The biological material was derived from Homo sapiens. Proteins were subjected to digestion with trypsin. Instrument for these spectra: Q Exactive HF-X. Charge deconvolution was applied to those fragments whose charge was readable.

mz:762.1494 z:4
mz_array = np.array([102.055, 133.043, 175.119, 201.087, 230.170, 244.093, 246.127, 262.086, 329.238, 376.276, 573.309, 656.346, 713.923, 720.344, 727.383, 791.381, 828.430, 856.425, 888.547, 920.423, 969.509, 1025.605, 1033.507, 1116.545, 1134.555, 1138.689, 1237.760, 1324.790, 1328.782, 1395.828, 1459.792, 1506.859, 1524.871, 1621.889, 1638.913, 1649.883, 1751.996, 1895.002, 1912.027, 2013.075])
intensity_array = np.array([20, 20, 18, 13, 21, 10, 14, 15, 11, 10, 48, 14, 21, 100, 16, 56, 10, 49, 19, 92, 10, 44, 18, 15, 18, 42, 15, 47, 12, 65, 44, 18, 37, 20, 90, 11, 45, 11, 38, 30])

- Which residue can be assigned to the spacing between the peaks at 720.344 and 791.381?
  The difference is 71.037, which corresponds to alanine (A), residue mass 71.037.

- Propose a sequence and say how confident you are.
  (tmt)-VEDM(ox)AELTC(cam)LNEASVLHNLK(tmt)ER
Assignment confidence: confident, 99%

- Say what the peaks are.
  102.06 [immonium E], 133.04 [immonium C(cam)], 175.12 [y1], 201.09 [internal AE], 230.17 [intact tag], 244.09 [internal NE], 262.09 [internal TC(cam)], 329.24 [b1], 573.31 [b3], 656.35 [b4-64], 720.34 [b4], 727.38 [b5-64], 791.38 [b5], 856.43 [b6-64], 888.55 [y5], 920.42 [b6], 969.51 [b7-64], 1025.61 [y6], 1033.51 [b7], 1116.55 [b8-18], 1134.56 [b8], 1138.69 [y7], 1237.76 [y8], 1324.79 [y9], 1395.83 [y10], 1506.86 [y11-18], 1524.87 [y11], 1621.89 [y12-17], 1638.91 [y12], 1752.00 [y13], 1895.00 [y14-17], 1912.03 [y14], 2013.08 [y15]

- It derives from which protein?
  Myosin-9 (MYH9, P35579), residues 83 to 104.

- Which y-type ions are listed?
  y1, y5, y6, y7, y8, y9, y10, y11, y12, y13, y14 and y15.